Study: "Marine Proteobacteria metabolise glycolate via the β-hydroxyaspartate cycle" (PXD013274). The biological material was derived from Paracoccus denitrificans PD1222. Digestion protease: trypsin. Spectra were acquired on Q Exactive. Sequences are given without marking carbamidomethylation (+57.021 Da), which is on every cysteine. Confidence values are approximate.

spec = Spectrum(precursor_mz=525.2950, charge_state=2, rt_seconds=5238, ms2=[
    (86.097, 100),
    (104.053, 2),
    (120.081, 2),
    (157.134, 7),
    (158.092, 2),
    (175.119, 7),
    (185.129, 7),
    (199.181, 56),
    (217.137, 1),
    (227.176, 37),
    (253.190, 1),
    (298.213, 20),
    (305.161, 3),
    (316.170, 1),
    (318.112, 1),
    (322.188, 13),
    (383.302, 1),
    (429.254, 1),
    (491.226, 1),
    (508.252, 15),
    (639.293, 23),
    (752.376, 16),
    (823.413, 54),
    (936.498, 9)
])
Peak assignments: imm(L/I) 86.097, imm(M) 104.053, imm(F) 120.081, int LA-CO 157.134, y1-NH3 158.092, y1 175.119, int LA 185.129, a2 199.181, b2 227.176, b3 298.213, y2-NH3 305.161, int ALM 316.170, int MGE 318.112, y2 322.188, int LALM 429.254, y4-NH3 491.226, y4 508.252, y5 639.293, y6 752.376, y7 823.413, y8 936.498
Putative peptide: ILALMGEFR
Confidence in the match: 0.99
Modified residues: none; Theoretical neutral mass: 1048.5739 Da; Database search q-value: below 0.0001; Protein's organism: Paracoccus denitrificans; Order taken from the database: G6-E7